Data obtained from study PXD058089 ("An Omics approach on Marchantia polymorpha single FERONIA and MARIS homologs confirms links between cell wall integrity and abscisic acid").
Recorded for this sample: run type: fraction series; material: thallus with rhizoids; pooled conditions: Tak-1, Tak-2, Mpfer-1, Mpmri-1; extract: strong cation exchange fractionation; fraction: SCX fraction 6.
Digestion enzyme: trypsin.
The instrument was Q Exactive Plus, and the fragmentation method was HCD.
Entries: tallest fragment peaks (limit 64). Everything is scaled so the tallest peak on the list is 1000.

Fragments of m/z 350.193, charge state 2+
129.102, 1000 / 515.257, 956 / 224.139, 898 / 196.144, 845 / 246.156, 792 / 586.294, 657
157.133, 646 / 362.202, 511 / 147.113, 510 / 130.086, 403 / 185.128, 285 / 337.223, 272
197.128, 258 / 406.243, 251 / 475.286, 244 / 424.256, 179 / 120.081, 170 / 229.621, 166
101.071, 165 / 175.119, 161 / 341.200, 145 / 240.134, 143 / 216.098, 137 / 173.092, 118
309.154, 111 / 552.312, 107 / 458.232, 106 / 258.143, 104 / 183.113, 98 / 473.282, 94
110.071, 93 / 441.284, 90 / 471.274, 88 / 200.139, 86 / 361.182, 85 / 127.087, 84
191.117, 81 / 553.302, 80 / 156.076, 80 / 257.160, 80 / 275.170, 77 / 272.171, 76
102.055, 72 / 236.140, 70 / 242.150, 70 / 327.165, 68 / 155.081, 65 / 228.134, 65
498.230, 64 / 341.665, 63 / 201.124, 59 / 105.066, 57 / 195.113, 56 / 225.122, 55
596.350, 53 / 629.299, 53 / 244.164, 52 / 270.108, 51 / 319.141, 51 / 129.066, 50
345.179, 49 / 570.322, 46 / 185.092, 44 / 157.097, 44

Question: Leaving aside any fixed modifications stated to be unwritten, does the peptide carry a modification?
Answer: No, there is none to report.

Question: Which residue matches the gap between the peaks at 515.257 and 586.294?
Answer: That is a gap of 71.037, so it matches alanine (A) (residue mass 71.037).

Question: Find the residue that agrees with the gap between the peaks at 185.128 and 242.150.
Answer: It works out to 57.022, which fits glycine (G) (residue mass 57.021).

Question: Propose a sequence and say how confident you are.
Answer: LAGPDAR
Assignment confidence: confident, 99%

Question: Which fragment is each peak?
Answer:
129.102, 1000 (n/a) / 515.257, 956 (y_5) / 224.139, 898 (b_3-H2O) / 196.144, 845 (n/a) / 246.156, 792 (y_2) / 586.294, 657 (y_6)
157.133, 646 (a_2) / 362.202, 511 (n/a) / 147.113, 510 (n/a) / 130.086, 403 (n/a) / 185.128, 285 (b_2) / 337.223, 272 (n/a)
197.128, 258 (n/a) / 406.243, 251 (n/a) / 475.286, 244 (n/a) / 424.256, 179 (n/a) / 120.081, 170 (n/a) / 229.621, 166 (y_4^2)
101.071, 165 (n/a) / 175.119, 161 (y_1) / 341.200, 145 (n/a) / 240.134, 143 (n/a) / 216.098, 137 (n/a) / 173.092, 118 (n/a)
309.154, 111 (n/a) / 552.312, 107 (n/a) / 458.232, 106 (y_4) / 258.143, 104 (n/a) / 183.113, 98 (n/a) / 473.282, 94 (n/a)
110.071, 93 (n/a) / 441.284, 90 (n/a) / 471.274, 88 (n/a) / 200.139, 86 (n/a) / 361.182, 85 (y_3) / 127.087, 84 (n/a)
191.117, 81 (n/a) / 553.302, 80 (n/a) / 156.076, 80 (n/a) / 257.160, 80 (n/a) / 275.170, 77 (n/a) / 272.171, 76 (n/a)
102.055, 72 (n/a) / 236.140, 70 (n/a) / 242.150, 70 (b_3) / 327.165, 68 (n/a) / 155.081, 65 (n/a) / 228.134, 65 (n/a)
498.230, 64 (y_5-NH3) / 341.665, 63 (n/a) / 201.124, 59 (n/a) / 105.066, 57 (n/a) / 195.113, 56 (n/a) / 225.122, 55 (n/a)
596.350, 53 (n/a) / 629.299, 53 (n/a) / 244.164, 52 (n/a) / 270.108, 51 (int(GPD)) / 319.141, 51 (n/a) / 129.066, 50 (n/a)
345.179, 49 (n/a) / 570.322, 46 (n/a) / 185.092, 44 (n/a) / 157.097, 44 (n/a)

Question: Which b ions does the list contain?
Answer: b2 and b3.

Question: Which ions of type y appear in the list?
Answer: y1, y2, y3, y4, y5 and y6.

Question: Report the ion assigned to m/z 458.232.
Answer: Ion y_4 is the peak at m/z 458.232: the last 4 residues (PDAR), charge 1+.